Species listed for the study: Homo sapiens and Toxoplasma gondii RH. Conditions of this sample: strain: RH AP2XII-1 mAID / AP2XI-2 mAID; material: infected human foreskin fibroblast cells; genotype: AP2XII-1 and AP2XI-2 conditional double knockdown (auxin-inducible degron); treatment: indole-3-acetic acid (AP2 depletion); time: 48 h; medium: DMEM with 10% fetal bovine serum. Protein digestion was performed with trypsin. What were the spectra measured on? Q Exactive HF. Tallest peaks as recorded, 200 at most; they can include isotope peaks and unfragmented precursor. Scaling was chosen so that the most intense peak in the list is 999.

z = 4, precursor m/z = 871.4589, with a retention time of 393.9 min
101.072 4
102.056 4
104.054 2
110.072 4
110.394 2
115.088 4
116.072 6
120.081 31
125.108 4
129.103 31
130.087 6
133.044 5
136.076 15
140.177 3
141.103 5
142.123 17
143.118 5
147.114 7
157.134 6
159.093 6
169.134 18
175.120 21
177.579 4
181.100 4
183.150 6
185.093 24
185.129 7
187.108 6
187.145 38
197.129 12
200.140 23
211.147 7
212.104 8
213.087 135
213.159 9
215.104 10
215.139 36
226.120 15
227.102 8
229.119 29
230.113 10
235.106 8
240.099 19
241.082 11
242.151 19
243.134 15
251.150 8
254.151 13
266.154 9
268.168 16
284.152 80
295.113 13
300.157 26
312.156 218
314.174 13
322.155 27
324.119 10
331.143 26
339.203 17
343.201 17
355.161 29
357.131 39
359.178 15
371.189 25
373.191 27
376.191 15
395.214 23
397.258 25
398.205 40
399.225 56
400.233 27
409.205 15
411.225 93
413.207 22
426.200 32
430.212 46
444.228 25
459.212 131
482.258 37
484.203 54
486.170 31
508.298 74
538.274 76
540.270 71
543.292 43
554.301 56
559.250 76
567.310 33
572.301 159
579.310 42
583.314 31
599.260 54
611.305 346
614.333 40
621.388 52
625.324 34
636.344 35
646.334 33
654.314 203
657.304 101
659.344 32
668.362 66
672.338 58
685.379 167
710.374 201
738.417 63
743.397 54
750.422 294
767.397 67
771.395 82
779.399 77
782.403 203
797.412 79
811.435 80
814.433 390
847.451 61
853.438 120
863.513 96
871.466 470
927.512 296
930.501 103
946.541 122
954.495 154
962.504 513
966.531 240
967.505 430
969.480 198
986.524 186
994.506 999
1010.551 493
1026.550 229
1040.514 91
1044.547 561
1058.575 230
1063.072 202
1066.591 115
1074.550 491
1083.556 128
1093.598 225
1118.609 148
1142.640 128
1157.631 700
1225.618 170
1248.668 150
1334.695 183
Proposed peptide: LTPDVVEAVC[Carbamidomethyl]VIAKPGEAALDLFM[Oxidation]IEILHM[Oxidation]R
Confidence: 0.90
Mods: carbamidomethylation on C10, oxidation on M24 and oxidation on M30; Mass error: +1.2 ppm; Matched intensity: 46%; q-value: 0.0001; Organism: Toxoplasma gondii
What each peak is: 102.056 (Imm-E), 104.054 (Imm-M), 110.072 (Imm-H), 120.081 (Imm-F), 133.044 (Imm-C(cam)), 175.120 (y1), 187.145 (a2), 197.129 (b2-18), 215.139 (b2), 230.113 (y3^2), 300.157 (internal VEA), 312.156 (internal PDV), 314.174 (internal DVV), 322.155 (y2), 331.143 (internal AVC[Carbamidomethyl]), 343.201 (y5^2), 355.161 (internal PGEA), 359.178 (internal VC[Carbamidomethyl]V), 373.191 (internal C[Carbamidomethyl]VI), 395.214 (y3-64), 399.225 (internal VVEA), 409.205 (b4-18), 411.225 (internal PDVV), 413.207 (internal TPDV), 426.200 (internal PGEAA), 430.212 (internal AVC[Carbamidomethyl]V), 444.228 (internal C[Carbamidomethyl]VIA), 459.212 (y3), 508.298 (y4-64), 540.270 (internal PDVVE), 572.301 (y4), 579.310 (y9-64^2), 611.305 (y9^2), 621.388 (y5-64), 659.344 (y10-17^2), 668.362 (y5-17), 685.379 (y5), 767.397 (y20^3), 797.412 (y6-17), 814.433 (y6), 863.513 (y7-64), 871.466 (prec^4), 927.512 (y7), 962.504 (y17-64^2), 986.524 (y26^3), 994.506 (y17^2), 1010.551 (y8-64), 1074.550 (y8), 1334.695 (y10)